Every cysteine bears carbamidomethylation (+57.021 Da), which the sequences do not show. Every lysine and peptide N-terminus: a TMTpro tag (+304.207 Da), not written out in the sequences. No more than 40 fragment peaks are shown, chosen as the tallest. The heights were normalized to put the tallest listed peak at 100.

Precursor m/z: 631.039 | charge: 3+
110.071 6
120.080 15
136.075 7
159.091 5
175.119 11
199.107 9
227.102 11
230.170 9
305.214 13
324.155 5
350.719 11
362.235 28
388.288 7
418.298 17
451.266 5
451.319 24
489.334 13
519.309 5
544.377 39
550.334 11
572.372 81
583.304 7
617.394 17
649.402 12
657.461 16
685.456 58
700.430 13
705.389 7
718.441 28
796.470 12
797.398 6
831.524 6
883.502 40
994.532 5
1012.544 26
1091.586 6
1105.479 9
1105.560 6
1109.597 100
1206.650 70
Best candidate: GPILPPESFVVLYR
ID confidence: high
Elemental formula: C85[13C]7H144N18[15N]2O22
From protein: Procollagen C-endopeptidase enhancer 1 (Pcolce, Q61398)
Protein positions: 432-445
Measured neutral mass: 1890.095 Da
Order not shown by the fragments: P2-I3, L12-Y13
Peak annotations:
120.080 → imm F
136.075 → imm Y
175.119 → y1
199.107 → internal PE-CO
227.102 → internal PE
305.214 → whole tag
324.155 → internal PPE
362.235 → b1
451.266 → y3
544.377 → a3
550.334 → y4
572.372 → b3
649.402 → y5
657.461 → a4
685.456 → b4
796.470 → y6
883.502 → y7
994.532 → y8-H2O
1012.544 → y8
1091.586 → y9-H2O
1109.597 → y9
1206.650 → y10

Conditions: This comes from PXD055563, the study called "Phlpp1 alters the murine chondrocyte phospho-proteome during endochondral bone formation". The biological source of the sample is Mus musculus. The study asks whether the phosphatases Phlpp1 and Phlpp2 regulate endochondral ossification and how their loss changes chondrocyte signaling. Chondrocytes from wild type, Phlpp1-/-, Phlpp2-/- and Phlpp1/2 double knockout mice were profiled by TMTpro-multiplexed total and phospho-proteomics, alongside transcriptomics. Sample conditions: material: chondrocytes; extract: total protein (unenriched); fraction: 03. Digestion: trypsin. Acquired on Orbitrap Fusion Lumos.